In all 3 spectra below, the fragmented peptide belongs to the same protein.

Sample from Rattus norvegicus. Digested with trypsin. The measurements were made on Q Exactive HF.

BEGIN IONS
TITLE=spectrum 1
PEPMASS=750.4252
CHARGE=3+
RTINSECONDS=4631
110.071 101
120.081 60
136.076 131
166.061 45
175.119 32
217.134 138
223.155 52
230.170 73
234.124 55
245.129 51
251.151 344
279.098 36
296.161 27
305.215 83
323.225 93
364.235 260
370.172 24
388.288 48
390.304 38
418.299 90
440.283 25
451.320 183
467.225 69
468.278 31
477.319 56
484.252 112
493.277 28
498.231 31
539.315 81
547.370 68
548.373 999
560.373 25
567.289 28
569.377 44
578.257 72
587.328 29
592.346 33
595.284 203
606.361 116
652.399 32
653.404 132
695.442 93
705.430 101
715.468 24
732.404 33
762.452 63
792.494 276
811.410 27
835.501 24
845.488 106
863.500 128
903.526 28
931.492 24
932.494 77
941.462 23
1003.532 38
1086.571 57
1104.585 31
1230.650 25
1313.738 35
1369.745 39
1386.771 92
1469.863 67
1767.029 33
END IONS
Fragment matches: [(451.320, "y1 +K(tmtpro)"), (548.373, "y2 +P"), (695.442, "y3 +F"), (792.494, "y4 +P"), (1386.771, "y10"), (251.151, "b2 +LH"), (364.235, "b3 +I"), (477.319, "b4 +I"), (606.361, "b5 +E"), (705.430, "b6 +V"), (762.452, "b7 +G"), (863.500, "b8 +T"), (903.526, "y5-17"), (1369.745, "y10-17"), (845.488, "b8-18"), (223.155, "a2"), (835.501, "a8"), (217.134, "internal PF-28"), (245.129, "internal PF"), (296.161, "internal TPP"), (370.172, "internal PTGN"), (467.225, "internal PPTGN"), (493.277, "internal HIIE"), (498.231, "internal PTGNQ"), (595.284, "internal PPTGNQ"), (110.071, "immonium H"), (120.081, "immonium F"), (305.215, "whole tag")]
Sequences that fit:
1. LHIIEVGTPPTGNQPFPK(tmtpro) 99%

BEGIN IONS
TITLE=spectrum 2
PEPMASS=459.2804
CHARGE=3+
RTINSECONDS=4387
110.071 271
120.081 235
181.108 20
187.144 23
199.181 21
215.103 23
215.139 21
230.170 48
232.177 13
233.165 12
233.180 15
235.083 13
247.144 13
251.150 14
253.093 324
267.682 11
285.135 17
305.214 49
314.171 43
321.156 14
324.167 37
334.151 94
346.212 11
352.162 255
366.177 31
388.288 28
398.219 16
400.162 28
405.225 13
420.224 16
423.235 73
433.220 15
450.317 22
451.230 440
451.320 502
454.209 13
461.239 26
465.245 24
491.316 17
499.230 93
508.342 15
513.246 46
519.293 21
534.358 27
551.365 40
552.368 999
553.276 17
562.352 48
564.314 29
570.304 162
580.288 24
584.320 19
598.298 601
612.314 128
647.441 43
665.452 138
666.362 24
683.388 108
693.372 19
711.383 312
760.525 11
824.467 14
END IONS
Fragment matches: [(451.320, "y1 +K(tmtpro)"), (552.368, "y2 +T"), (665.452, "y3 +I"), (253.093, "b2 +HD"), (352.162, "b3 +V"), (451.230, "b4 +V"), (598.298, "b5 +F"), (711.383, "b6 +L"), (824.467, "b7 +I"), (534.358, "y2-18"), (267.682, "y2-18^2+"), (647.441, "y3-18"), (760.525, "y4-18"), (235.083, "b2-18"), (334.151, "b3-18"), (433.220, "b4-18"), (580.288, "b5-18"), (693.372, "b6-18"), (324.167, "a3"), (423.235, "a4"), (570.304, "a5"), (683.388, "a6"), (187.144, "internal IT-28"), (215.103, "internal DV"), (215.139, "internal IT"), (247.144, "internal VF"), (314.171, "internal DVV"), (346.212, "internal VVF"), (461.239, "internal DVVF"), (110.071, "immonium H"), (120.081, "immonium F"), (305.214, "whole tag")]
Sequences that fit:
1. HDVVFLITK(tmtpro) 99%

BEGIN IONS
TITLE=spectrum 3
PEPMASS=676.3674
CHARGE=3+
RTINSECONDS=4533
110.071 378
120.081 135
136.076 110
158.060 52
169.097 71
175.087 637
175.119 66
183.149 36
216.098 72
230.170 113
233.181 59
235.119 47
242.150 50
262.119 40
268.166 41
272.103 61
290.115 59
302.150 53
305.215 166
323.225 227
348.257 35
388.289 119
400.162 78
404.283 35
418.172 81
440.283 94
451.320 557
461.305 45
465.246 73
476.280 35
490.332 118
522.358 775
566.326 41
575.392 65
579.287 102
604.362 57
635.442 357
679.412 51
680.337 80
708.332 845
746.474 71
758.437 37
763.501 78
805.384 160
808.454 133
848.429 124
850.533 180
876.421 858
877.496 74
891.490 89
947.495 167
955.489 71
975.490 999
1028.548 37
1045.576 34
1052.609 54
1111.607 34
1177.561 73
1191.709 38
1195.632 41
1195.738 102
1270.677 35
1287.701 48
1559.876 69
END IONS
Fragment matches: [(451.320, "y1 +K(tmtpro)"), (522.358, "y2 +A"), (635.442, "y3 +L"), (763.501, "y4 +Q"), (850.533, "y5 +S"), (1052.609, "y6 +W(ox)"), (465.246, "b1 +(tmtpro)-C(cam)"), (579.287, "b2 +N"), (708.332, "b3 +E"), (805.384, "b4 +P"), (876.421, "b5 +A"), (975.490, "b6 +V"), (1177.561, "b7 +W(ox)"), (746.474, "y4-17"), (680.337, "a3"), (848.429, "a5"), (947.495, "a6"), (169.097, "internal PA"), (216.098, "internal SQ"), (242.150, "internal QL"), (262.119, "internal W(ox)S-28"), (268.166, "internal PAV"), (272.103, "internal W(ox)S-18"), (290.115, "internal W(ox)S"), (302.150, "internal VW(ox)"), (400.162, "internal W(ox)SQ-18"), (418.172, "internal W(ox)SQ"), (305.215, "whole tag")]
Sequences that fit:
1. (tmtpro)-C(cam)NEPAVW(ox)SQLAK(tmtpro) 90%

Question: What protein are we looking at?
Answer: Clathrin heavy chain 1 (Cltc, P11442).